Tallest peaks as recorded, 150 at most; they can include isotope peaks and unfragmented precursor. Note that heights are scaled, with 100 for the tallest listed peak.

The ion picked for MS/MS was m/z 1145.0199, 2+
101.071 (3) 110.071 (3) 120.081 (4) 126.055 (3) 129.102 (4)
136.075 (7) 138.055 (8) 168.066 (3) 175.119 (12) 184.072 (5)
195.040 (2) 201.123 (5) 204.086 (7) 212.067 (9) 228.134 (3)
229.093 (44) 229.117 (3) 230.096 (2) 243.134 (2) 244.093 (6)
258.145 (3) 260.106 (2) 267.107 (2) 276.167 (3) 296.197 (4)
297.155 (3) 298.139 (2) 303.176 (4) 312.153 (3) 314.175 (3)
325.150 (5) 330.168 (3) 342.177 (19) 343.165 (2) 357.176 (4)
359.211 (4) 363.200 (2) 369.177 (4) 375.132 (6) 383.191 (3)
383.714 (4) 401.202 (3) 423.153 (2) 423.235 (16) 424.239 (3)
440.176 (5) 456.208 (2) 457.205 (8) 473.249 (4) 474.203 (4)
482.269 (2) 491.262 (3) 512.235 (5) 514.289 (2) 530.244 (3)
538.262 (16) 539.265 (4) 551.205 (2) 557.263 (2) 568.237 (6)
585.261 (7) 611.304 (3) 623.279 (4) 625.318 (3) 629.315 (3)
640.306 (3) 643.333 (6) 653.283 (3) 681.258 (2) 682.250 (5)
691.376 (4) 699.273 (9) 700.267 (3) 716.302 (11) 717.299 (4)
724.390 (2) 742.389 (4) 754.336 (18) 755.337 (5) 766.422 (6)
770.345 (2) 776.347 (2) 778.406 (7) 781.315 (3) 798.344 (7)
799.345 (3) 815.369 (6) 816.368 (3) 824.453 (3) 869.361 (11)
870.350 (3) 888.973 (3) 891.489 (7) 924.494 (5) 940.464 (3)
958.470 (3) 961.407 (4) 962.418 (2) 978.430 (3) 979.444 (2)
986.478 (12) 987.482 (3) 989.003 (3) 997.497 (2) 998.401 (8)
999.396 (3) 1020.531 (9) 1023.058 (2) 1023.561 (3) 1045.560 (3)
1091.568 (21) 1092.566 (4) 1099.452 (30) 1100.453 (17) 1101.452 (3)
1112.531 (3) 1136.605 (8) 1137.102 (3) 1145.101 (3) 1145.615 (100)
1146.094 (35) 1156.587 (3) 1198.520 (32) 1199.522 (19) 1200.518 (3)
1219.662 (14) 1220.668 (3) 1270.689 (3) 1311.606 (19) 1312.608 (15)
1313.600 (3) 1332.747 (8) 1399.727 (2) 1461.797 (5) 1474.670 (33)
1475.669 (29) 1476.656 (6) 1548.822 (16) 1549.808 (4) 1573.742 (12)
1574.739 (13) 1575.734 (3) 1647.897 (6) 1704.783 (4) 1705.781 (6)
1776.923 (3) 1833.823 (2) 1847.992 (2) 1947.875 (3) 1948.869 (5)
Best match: NNIDQMVYIVTEDTDDFTR, 99%
Modified residues: none | Theoretical neutral mass: 2288.0267 Da | Precursor mass error: -0.6 ppm | Share of listed intensity explained: 53% | Backbone bonds with an ion: 17 of 18 | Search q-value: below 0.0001 | Organism: Mus musculus | Observed mass: 2288.025 Da
Ion assignments:
175.119: y1+
276.167: y2+
423.235: y3+
538.262: y4+
653.283: y5+
754.336: y6+
869.361: y7+
998.401: y8+
1099.452: y9+
1198.520: y10+
1311.606: y11+
1474.670: y12+
1573.742: y13+
1704.783: y14+
1947.875: y16+
229.093: b2+
342.177: b3+
457.205: b4+
585.261: b5+
716.302: b6+
815.369: b7+
978.430: b8+
212.067: b2-NH3+
325.150: b3-NH3+
440.176: b4-NH3+
568.237: b5-NH3+
699.273: b6-NH3+
798.344: b7-NH3+
961.407: b8-NH3+
557.263: a5+
228.134: NI internal
229.117: ID internal
244.093: DQ internal
260.106: QM internal
312.153: VTE-H2O internal
330.168: VTE internal
357.176: IDQ internal
375.132: DQM internal
474.203: DQMV internal
101.071: Q immonium
120.081: F immonium
136.075: Y immonium
230.096: b2+ M+1
424.239: y3+ M+1
539.265: y4+ M+1
717.299: b6+ M+1
755.337: y6+ M+1
799.345: b7-NH3+ M+1
816.368: b7+ M+1
962.418: b8-NH3+ M+1
999.396: y8+ M+1
1100.453: y9+ M+1
1101.452: y9+ M+2
1199.522: y10+ M+1
1200.518: y10+ M+2
1312.608: y11+ M+1
1313.600: y11+ M+2
1475.669: y12+ M+1
1574.739: y13+ M+1
1575.734: y13+ M+2
1705.781: y14+ M+1
1948.869: y16+ M+1
Apparently also in the isolation window: LSLEAEVSELKAELSSLQTSR, charge 2, m/z 1145.61; its peaks: b2+ 201.123, y3+ 363.200, b5+ 514.289, b6+ 643.333, y6+ 691.376, y7+ 778.406, y8+ 891.489, b9+ 958.470, y9+ 1020.531, y10+ 1091.568, y11+ 1219.662, b12+ 1270.689, y12+ 1332.747, b13+ 1399.727, y13+ 1461.797, y14+ 1548.822, y15+ 1647.897, y16+ 1776.923

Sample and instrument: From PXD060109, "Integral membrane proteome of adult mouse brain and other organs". The origin of the sample is Mus musculus. Experimental condition: genotype: wild type; material: lung; extract: integral membrane fraction (carbonate-extracted); time: adult. enzyme=trypsin.